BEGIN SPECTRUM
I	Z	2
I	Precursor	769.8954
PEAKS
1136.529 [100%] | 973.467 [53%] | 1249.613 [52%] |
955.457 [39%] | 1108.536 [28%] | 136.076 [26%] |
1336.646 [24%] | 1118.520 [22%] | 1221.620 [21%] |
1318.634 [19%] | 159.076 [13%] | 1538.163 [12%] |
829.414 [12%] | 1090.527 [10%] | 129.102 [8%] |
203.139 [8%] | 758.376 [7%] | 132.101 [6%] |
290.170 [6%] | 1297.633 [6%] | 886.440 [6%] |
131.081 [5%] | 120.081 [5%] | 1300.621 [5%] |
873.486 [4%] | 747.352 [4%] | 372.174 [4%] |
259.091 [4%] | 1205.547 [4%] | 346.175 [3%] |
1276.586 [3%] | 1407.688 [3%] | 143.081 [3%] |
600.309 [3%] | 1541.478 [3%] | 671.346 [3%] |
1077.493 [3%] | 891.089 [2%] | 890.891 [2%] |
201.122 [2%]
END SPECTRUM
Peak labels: 132.101 y1 +L, 203.139 y2 +A, 290.170 y3 +S, 1297.633 y13, 143.081 b2 +AA, 600.309 b6, 671.346 b7 +A, 758.376 b8 +S, 829.414 b9 +A, 886.440 b10 +G, 973.467 b11 +S, 1136.529 b12 +Y, 1249.613 b13 +I, 1336.646 b14 +S, 1407.688 b15 +A, 955.457 b11-H2O, 1118.520 b12-H2O, 1318.634 b14-H2O, 1108.536 a12, 1221.620 a13, 131.081 internal AS-CO, 159.076 internal AS, 201.122 internal IS, 136.076 Imm-Y
Leading candidate: AAVDSRASAGSYISAL
ID confidence: 99%
PTMs: none; Formula: C65H107N19O24; Monoisotopic mass: 1537.7736 Da; Explained intensity: 86%; Bond coverage: 12 of 15; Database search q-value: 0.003; Neutral mass: 1537.776 Da; Stretches of unproven order: D4-R6

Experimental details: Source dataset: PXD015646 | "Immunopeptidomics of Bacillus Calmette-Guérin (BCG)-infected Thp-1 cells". The sample: organism: Homo sapiens infected with Mycobacterium bovis BCG; strain: THP-1; material: macrophage-like cells (PMA-differentiated); treatment: infection with BCG-GFP; extract: HLA class I-bound peptides (W6/32 immunoprecipitation); fraction: pooled even HPLC fractions. These are peptides measured without any protease digest. Note that the instrument was Orbitrap Fusion Lumos.